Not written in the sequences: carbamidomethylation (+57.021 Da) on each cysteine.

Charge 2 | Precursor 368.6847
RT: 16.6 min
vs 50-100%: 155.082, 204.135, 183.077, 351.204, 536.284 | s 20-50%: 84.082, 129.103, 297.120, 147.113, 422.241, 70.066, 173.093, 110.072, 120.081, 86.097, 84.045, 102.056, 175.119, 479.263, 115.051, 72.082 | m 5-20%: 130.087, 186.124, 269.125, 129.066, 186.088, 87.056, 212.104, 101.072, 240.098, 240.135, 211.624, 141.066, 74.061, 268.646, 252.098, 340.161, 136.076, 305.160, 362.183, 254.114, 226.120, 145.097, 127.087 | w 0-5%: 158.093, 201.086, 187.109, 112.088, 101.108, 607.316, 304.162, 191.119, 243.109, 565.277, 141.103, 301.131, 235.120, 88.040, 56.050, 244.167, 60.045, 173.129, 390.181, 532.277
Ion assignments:
204.135 y2
183.077 b2-H2O
351.204 y3
536.284 y6
84.082 immonium K-NH3
129.103 y1-H2O
297.120 b4-H2O
147.113 y1
422.241 y4
173.093 a2
120.081 immonium F
84.045 immonium E-H2O
102.056 a1
479.263 y5
115.051 int. GG
130.087 y1-NH3
186.124 y2-H2O
129.066 int. AG
186.088 int. AGG
87.056 int. GG-CO
101.072 int. AG-CO
240.098 b3-H2O
240.135 y5^2+
211.624 y4^2+
268.646 y6^2+
201.086 b2
187.109 y2-NH3
101.108 immonium K
607.316 y7
304.162 y7^2+
Likeliest peptide: EAGGAFGK (confident)
PTMs: none | Calculated mass: 735.3552 Da | Precursor error: -0.4 ppm | Explained intensity: 67%

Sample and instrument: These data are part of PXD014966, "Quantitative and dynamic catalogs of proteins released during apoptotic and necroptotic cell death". The sample was obtained from Homo sapiens. Sample details: time: 7 h; method: label-free. Protein cleavage by trypsin. Ions fragmented via HCD.